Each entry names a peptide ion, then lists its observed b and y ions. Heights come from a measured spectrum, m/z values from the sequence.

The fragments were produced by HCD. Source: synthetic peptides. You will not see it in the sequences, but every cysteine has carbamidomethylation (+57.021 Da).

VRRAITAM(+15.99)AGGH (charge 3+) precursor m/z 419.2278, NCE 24
-----
156.077,78.47 = y1;
206.643,3.52 = b3^2;
213.098,10.78 = y2;
242.161,2.19 = b4^2;
244.600,1.61 = y5^2;
270.120,4.95 = y3;
280.118,2.96 = y6^2;
298.703,0.94 = b5^2;
330.642,1.81 = y7^2;
341.157,8.47 = y4;
349.227,2.72 = b6^2;
384.746,2.34 = b7^2;
458.263,5.80 = b8^2;
488.192,6.54 = y5;
493.782,3.48 = b9^2;
500.753,1.66 = y10^2;
522.293,16.67 = b10^2;
550.803,100.00 = b11^2;
559.229,3.47 = y6;
660.277,2.19 = y7
-----

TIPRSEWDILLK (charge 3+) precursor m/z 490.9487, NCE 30
-----
147.113,7.97 = y1;
187.144,75.00 = y3^2;
215.139,8.37 = b2;
260.197,9.19 = y2;
373.281,2.76 = y3;
486.365,5.32 = y4;
580.327,0.59 = y9^2;
601.392,0.83 = y5;
628.854,100.00 = y10^2;
685.396,0.68 = y11^2;
787.471,0.32 = y6;
1003.546,1.03 = y8
-----

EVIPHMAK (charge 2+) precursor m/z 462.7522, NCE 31
-----
147.113,9.66 = y1;
218.150,5.05 = y2;
229.118,33.18 = b2;
243.628,3.87 = y4^2;
292.155,32.62 = y5^2;
348.697,2.93 = y6^2;
349.190,26.56 = y3;
486.249,23.77 = y4;
583.302,100.00 = y5;
696.386,17.91 = y6;
778.392,0.71 = b7;
795.455,0.54 = y7
-----

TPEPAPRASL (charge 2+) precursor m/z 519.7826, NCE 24
-----
132.102,2.75 = y1;
199.108,22.50 = b2;
219.134,2.32 = y2;
272.166,1.41 = y5^2;
307.685,1.36 = y6^2;
328.150,39.87 = b3;
356.211,10.19 = y7^2;
420.732,7.15 = y8^2;
425.203,0.99 = b4;
446.272,1.10 = y4;
454.235,2.71 = b9^2;
469.259,38.53 = y9^2;
496.240,3.98 = b5;
543.325,12.74 = y5;
593.293,0.89 = b6;
614.362,5.95 = y6;
711.415,100.00 = y7;
820.431,0.78 = b8;
840.457,21.84 = y8;
937.510,1.75 = y9
-----

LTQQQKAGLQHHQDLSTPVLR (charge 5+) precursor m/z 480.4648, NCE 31
-----
175.119,13.99 = y1;
215.139,9.72 = b2;
242.666,50.78 = y4^2;
288.203,25.73 = y2;
293.190,1.94 = y5^2;
387.271,29.20 = y3;
471.256,0.75 = b4;
484.324,100.00 = y4;
534.290,0.60 = y14^3;
538.610,17.65 = b14^3;
576.304,0.75 = b15^3;
585.372,5.18 = y5;
599.315,7.58 = b5;
605.315,0.65 = b16^3;
672.404,3.81 = y6;
685.868,2.10 = b12^2;
807.411,15.41 = b14^2;
855.468,0.98 = b8;
863.953,2.72 = b15^2;
900.497,0.80 = y16^2
-----

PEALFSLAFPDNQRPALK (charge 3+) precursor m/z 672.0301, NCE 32
-----
147.113,11.88 = y1;
227.103,54.39 = b2;
260.197,4.48 = y2;
298.140,77.15 = b3;
411.224,21.18 = b4;
413.748,7.86 = y7^2;
428.287,11.10 = y4;
519.788,70.31 = y9^2;
558.292,9.72 = b5;
584.388,3.40 = y5;
593.322,32.32 = y10^2;
628.841,9.20 = y11^2;
645.324,13.21 = b6;
685.383,7.21 = y12^2;
712.446,3.63 = y6;
728.899,17.69 = y13^2;
758.408,10.20 = b7;
802.433,21.24 = y14^2;
826.489,16.25 = y7;
829.445,8.29 = b8;
858.975,7.71 = y15^2;
894.494,14.83 = y16^2;
941.516,9.89 = y8;
959.015,7.39 = y17^2;
1038.569,100.00 = y9;
1185.637,24.71 = y10;
1256.675,14.75 = y11;
1369.759,2.32 = y12;
1456.791,3.61 = y13
-----

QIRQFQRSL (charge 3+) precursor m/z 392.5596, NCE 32
-----
132.102,13.91 = y1;
199.629,1.68 = b3^2;
219.134,17.73 = y2;
325.685,2.32 = y5^2;
337.193,3.01 = b5^2;
375.235,62.40 = y3;
398.251,42.42 = b3;
467.764,79.10 = y7^2;
479.272,2.74 = b7^2;
503.294,100.00 = y4;
522.789,5.58 = b8^2;
524.307,40.01 = y8^2;
526.310,4.42 = b4;
650.362,35.36 = y5;
673.378,9.93 = b5;
778.421,10.97 = y6;
801.437,7.07 = b6
-----

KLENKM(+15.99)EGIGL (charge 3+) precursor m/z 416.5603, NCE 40
-----
132.102,100.00 = y1;
189.123,59.33 = y2;
242.186,9.55 = b2;
243.140,5.45 = b4^2;
371.229,11.17 = b3;
380.705,1.38 = b6^2;
445.226,1.33 = b7^2;
473.737,2.57 = b8^2;
485.272,8.65 = b4;
613.367,7.90 = b5
-----

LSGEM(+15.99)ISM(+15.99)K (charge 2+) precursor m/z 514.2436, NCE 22
-----
147.113,6.79 = y1;
201.123,55.66 = b2;
258.145,1.74 = b3;
294.148,5.85 = y2;
321.153,1.85 = y5^2;
381.180,25.15 = y3;
385.675,1.79 = y6^2;
387.187,7.33 = b4;
414.186,31.13 = y7^2;
457.702,46.61 = y8^2;
494.264,10.19 = y4;
534.223,6.69 = b5;
641.300,17.37 = y5;
647.307,8.57 = b6;
734.339,2.36 = b7;
770.342,7.39 = y6;
827.364,100.00 = y7;
881.374,4.71 = b8;
914.396,68.41 = y8
-----

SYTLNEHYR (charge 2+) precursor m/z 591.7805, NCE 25
-----
175.119,11.33 = y1;
251.103,39.01 = b2;
338.182,16.66 = y2;
352.150,32.89 = b3;
359.667,3.75 = y5^2;
416.209,15.72 = y6^2;
465.234,3.09 = b4;
466.733,100.00 = y7^2;
475.241,20.89 = y3;
548.265,18.30 = y8^2;
579.277,2.09 = b5;
604.284,23.01 = y4;
708.320,3.30 = b6;
718.327,72.90 = y5;
831.411,48.32 = y6;
845.379,6.97 = b7;
932.458,91.55 = y7;
1008.442,5.04 = b8
-----

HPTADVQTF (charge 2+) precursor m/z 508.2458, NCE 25
-----
166.086,100.00 = y1;
235.119,13.43 = b2;
267.134,65.09 = y2;
311.153,9.00 = b6^2;
375.182,19.80 = b7^2;
425.706,22.17 = b8^2;
494.261,5.86 = y4;
522.231,19.40 = b5;
621.299,36.33 = b6;
749.358,86.87 = b7;
850.405,41.67 = b8
-----

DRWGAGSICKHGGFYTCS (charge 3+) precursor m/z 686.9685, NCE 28
-----
106.050,16.74 = y1;
266.081,100.00 = y2;
272.135,4.27 = b2;
365.667,4.80 = b7^2;
367.128,24.67 = y3;
515.236,1.83 = b4;
530.192,1.91 = y4;
586.273,4.59 = b5;
643.295,19.75 = b6;
663.312,8.77 = b12^2;
691.823,7.92 = b13^2;
730.327,15.59 = b7;
765.357,27.76 = b14^2;
843.411,12.68 = b8;
846.889,64.84 = b15^2;
897.412,84.67 = b16^2;
977.428,7.90 = b17^2;
1003.441,3.31 = b9;
1131.536,3.80 = b10;
1216.487,2.52 = y10
-----